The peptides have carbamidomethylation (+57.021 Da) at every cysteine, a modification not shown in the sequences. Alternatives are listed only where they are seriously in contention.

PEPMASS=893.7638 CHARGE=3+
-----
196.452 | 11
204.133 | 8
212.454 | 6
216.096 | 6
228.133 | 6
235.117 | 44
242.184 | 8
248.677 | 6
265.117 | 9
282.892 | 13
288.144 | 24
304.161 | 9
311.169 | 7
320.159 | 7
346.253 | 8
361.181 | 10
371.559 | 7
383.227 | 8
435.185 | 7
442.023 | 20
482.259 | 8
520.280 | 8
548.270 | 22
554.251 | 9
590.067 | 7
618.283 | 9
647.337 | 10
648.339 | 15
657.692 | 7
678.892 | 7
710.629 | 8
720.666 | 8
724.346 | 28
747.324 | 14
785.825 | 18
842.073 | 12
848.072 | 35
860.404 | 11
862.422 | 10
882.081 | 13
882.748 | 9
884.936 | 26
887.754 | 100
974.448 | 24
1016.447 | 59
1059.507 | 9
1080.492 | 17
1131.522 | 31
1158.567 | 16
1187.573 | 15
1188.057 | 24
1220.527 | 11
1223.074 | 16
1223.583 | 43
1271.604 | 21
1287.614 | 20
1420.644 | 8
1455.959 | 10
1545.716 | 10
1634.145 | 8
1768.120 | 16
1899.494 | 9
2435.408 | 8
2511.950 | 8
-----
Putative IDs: {"HPALTKPENEDWNLQSETREER": "strong, 90%"}
Modified residues: none
Elemental formula: C113H175N35O41
Calculated monoisotopic mass: 2678.2685 Da
Mass error: +0.4 ppm
Intensity explained: 43%
Bonds covered: 7 of 21
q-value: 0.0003
Taxon: Sparus aurata
Observed mass: 2678.270 Da
Order not fixed by the main ion series: L4-T5, P7-D11, W12-E20, E21-R22
Ion assignments: 235.117 b2, 288.144 b3-H2O, 304.161 y2, 383.227 PALT internal, 520.280 b5, 724.346 y11^2, 848.072 y21^3, 887.754 precursor-H2O^3, 1016.447 y16^2, 1080.492 y17^2, 1187.573 y19^2, 1223.074 y20^2, 1223.583 y20^2 13C, 1271.604 y21^2

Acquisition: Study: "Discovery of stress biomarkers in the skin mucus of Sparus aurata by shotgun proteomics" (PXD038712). Species sampled: Sparus aurata. Recorded for this sample: material: skin mucus; treatment: repeated net-handling. The digestion used trypsin. The spectra were recorded on Q Exactive.